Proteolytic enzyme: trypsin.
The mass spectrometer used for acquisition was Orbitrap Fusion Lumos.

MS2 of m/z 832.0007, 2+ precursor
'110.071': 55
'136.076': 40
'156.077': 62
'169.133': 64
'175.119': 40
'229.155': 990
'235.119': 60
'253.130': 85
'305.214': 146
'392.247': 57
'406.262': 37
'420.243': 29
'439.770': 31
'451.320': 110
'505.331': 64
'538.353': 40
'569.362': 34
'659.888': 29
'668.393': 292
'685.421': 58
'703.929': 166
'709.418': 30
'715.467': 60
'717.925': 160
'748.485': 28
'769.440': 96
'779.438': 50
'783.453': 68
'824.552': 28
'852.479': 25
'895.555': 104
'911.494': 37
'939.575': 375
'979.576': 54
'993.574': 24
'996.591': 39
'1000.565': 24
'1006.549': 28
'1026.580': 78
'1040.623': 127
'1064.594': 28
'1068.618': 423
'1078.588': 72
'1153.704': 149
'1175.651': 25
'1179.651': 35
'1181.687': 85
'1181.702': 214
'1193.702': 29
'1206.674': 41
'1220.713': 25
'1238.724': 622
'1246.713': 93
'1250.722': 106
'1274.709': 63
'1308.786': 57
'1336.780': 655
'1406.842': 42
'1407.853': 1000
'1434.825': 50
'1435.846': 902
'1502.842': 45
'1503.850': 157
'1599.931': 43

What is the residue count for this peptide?
10 residues.

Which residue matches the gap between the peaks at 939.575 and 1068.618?
The step is 129.043; glutamate (E) has residue mass 129.043 and matches it.

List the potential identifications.
[+304.2071]-SK[+304.2071]DELGPVPL, 0.99

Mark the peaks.
y2 (229.155), tag ion (305.214), b1 (392.247), b7²⁺ (668.393), b8-NH3²⁺ (709.418), b8²⁺ (717.925), b2 (824.552), b3 (939.575), a4 (1040.623), b4 (1068.618), a5 (1153.704), b5 (1181.702), b6-H2O (1220.713), b6 (1238.724)

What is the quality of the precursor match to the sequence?
The calculated m/z equals 831.9997; accordingly, the error equals +1.2 ppm.